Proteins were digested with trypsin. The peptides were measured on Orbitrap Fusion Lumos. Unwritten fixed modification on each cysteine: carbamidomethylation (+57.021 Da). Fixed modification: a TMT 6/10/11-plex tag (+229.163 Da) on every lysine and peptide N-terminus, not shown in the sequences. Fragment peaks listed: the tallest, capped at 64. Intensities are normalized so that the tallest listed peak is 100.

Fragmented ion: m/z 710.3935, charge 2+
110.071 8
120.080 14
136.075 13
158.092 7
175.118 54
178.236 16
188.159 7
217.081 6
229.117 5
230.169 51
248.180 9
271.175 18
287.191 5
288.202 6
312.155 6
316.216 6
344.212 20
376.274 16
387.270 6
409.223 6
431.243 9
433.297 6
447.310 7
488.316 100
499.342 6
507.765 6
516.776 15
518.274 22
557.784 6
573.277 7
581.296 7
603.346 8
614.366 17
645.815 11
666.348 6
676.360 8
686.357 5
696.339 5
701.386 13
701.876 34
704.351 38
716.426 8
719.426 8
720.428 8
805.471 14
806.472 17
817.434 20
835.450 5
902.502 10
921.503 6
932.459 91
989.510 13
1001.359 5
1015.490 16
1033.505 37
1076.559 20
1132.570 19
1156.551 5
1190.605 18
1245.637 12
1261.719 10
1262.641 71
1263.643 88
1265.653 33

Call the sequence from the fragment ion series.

The precursor m/z of 710.3935 at charge 2+ translates to a neutral mass of 1418.772 Da.

Stepping through the y ions from the C-terminus, beginning from water plus a proton (19.018):
y1 175.118: +156.100 = R
y2 288.202: +113.084 = L/I
y3 387.270: +99.068 = V
y4 488.316: +101.046 = T
y5 603.346: +115.030 = D
y6 716.426: +113.080 = L/I
y7 902.502: +186.076 = W
y9 1076.559: +174.057 = perhaps S + S
End of the y ladder to MH+: 343.22 = N with the terminal +229.16

b series read N-terminus first; origin at a proton (1.007):
b1 344.212: +343.205 = N with the terminal +229.16
b2 431.243: +87.031 = S
b3 518.274: +87.031 = S
b4 704.351: +186.077 = W
b5 817.434: +113.083 = L/I
b6 932.459: +115.025 = D
b7 1033.505: +101.046 = T
b8 1132.570: +99.065 = V
From the last b ion to the whole peptide (MH+, less water): 269.20 = possibly L/I + R

Assigned peptide NSSWLDTVIR, theoretical mass 1418.772 Da. Note that the steps do not separate L from I.

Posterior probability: 0.99
Interpreted peaks:
| m/z | ion |
|---|---|
| 175.118 | y1 |
| 288.202 | y2 |
| 387.270 | y3 |
| 488.316 | y4 |
| 603.346 | y5 |
| 716.426 | y6 |
| 902.502 | y7 |
| 1076.559 | y9 |
| 344.212 | b1 |
| 431.243 | b2 |
| 518.274 | b3 |
| 704.351 | b4 |
| 817.434 | b5 |
| 932.459 | b6 |
| 1033.505 | b7 |
| 1132.570 | b8 |
| 158.092 | y1-NH3 |
| 271.175 | y2-NH3 |
| 1015.490 | b7-H2O |
| 316.216 | a1 |
| 676.360 | a4 |
| 701.386 | prec-H2O++ |
| 701.876 | prec-NH3++ |
| 217.081 | int DT |
| 229.117 | int LD |
| 230.169 | cleaved tag |